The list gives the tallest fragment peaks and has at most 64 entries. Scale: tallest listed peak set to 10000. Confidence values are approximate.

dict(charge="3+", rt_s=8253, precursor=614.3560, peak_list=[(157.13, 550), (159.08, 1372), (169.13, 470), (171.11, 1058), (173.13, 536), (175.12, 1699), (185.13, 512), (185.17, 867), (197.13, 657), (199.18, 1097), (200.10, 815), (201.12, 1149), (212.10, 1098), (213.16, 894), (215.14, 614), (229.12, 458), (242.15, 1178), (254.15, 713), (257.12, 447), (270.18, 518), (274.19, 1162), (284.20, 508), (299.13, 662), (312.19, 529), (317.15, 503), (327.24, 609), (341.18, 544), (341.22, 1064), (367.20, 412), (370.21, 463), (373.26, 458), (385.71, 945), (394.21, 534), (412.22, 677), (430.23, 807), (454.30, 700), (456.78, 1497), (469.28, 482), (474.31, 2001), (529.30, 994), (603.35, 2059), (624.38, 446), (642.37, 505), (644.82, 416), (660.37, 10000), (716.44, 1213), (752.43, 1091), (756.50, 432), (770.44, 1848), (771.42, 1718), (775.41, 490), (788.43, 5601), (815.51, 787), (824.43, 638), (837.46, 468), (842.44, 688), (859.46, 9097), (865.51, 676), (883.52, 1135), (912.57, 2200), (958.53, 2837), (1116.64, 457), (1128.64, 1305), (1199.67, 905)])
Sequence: ASASLVLAGLVAQGETVVR
Estimated probability: 99%
Monoisotopic mass: 1840.0418 Da; Precursor mass error: +2.4 ppm; Explained intensity: 77%; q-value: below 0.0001; Species: Aquifex aeolicus; Neutral mass: 1840.046 Da
Peaks accounted for:
m/z 660.37: y6
m/z 859.46: y8
m/z 788.43: y7
m/z 958.53: y9
m/z 603.35: y5
m/z 474.31: y4
m/z 770.44: b9
m/z 175.12: y1
m/z 159.08: b2
m/z 1128.64: y11
m/z 242.15: internal LAG
m/z 274.19: y2
m/z 201.12: internal SL
m/z 883.52: b10
m/z 212.10: b3-H2O
m/z 752.43: b9-H2O
m/z 341.22: internal VLAG
m/z 171.11: internal GL
m/z 529.30: b6
m/z 385.71: y7-H2O^2
m/z 1199.67: y12
m/z 213.16: internal LV
m/z 185.17: internal LV-CO
m/z 200.10: internal AQ
m/z 430.23: b5
m/z 842.44: y8-NH3
m/z 412.22: b5-H2O
m/z 865.51: b10-H2O
m/z 299.13: b4-H2O
m/z 157.13: internal LA-CO
m/z 173.13: internal SL-CO
m/z 270.18: internal GLV
m/z 185.13: internal LA
m/z 284.20: internal VLA
m/z 642.37: b7
m/z 317.15: b4
m/z 373.26: y3
m/z 257.12: internal AQG
m/z 624.38: b7-H2O

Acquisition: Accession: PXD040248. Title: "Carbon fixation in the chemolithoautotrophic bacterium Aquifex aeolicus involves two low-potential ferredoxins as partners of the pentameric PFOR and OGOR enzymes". The sample analysed here came from Aquifex aeolicus. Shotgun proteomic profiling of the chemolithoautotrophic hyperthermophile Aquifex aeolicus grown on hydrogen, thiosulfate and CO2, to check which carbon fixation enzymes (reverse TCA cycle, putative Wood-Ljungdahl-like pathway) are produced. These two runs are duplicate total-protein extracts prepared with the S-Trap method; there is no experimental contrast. Sample conditions: strain: VF5; material: cells; medium: SME mineral medium with thiosulfate under H2/CO2; time: late exponential phase; extract: total protein extract (5% SDS), S-Trap digestion. The enzyme used for digestion was trypsin. Acquisition details: instrument Q Exactive, fragmentation HCD.